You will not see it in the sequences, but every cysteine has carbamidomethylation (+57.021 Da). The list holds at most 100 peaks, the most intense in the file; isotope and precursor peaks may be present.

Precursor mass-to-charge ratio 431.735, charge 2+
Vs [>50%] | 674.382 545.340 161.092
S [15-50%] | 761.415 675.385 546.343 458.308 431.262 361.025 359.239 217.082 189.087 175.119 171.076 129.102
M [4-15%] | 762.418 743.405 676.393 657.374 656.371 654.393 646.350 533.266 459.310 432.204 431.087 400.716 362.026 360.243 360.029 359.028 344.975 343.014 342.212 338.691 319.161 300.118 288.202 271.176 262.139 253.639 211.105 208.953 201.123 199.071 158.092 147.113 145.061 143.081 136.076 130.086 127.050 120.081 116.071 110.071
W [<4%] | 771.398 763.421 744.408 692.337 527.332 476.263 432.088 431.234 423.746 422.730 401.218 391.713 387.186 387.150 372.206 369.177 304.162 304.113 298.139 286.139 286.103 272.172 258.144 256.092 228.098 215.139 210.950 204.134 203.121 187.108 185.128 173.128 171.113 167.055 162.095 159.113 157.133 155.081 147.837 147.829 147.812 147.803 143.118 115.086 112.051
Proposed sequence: TSESVALR
P(correct): 99%
Share of listed intensity explained: 67% | Bonds covered: 7 of 7 | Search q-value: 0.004 | Source protein: Collagen alpha-1(VI) chain (COL6A1, P12109) | Location: 44-51 | Measured neutral mass: 861.455 Da | Cleavage: one end was not made by the enzyme | Residues the ladder does not order: none
Fragment annotation: {"545.340": "y5", "674.382": "y6", "161.092": "a2", "189.087": "b2", "761.415": "y7", "359.239": "y3", "675.385": "y6 iso1", "175.119": "y1", "458.308": "y4", "546.343": "y5 iso1", "171.076": "b2-H2O", "217.082": "int SE", "656.371": "y6-H2O", "762.418": "y7 iso1", "300.118": "b3-H2O", "288.202": "y2", "743.405": "y7-H2O", "199.071": "int SE-H2O", "342.212": "y3-NH3", "657.374": "y6-H2O iso1", "271.176": "y2-NH3", "360.243": "y3 iso1", "158.092": "y1-NH3", "459.310": "y4 iso1", "676.393": "y6 iso2", "387.150": "b4-H2O", "372.206": "y7-H2O++", "258.144": "int SVA", "744.408": "y7-H2O iso1", "286.103": "int SES-H2O", "185.128": "int AL", "422.730": "precursor-H2O++", "171.113": "int VA", "527.332": "y5-H2O", "162.095": "a2 iso1", "304.113": "int SES", "159.113": "int SV-CO", "157.133": "int AL-CO", "143.118": "int VA-CO", "387.186": "int ESVA", "187.108": "int SV", "763.421": "y7 iso2"}

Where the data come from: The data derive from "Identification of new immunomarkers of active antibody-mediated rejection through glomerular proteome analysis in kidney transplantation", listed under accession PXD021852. The specimen is from Homo sapiens. Glomeruli were laser-microdissected from formalin-fixed kidney allograft biopsies to characterise the glomerular proteome of active and chronic active antibody-mediated rejection compared with stable graft controls. Each biopsy was analysed in duplicate by label-free proteomics. Recorded for this sample: material: laser-microdissected glomeruli from FFPE kidney allograft biopsy. The digestion used trypsin. Which instrument? Orbitrap Fusion Lumos.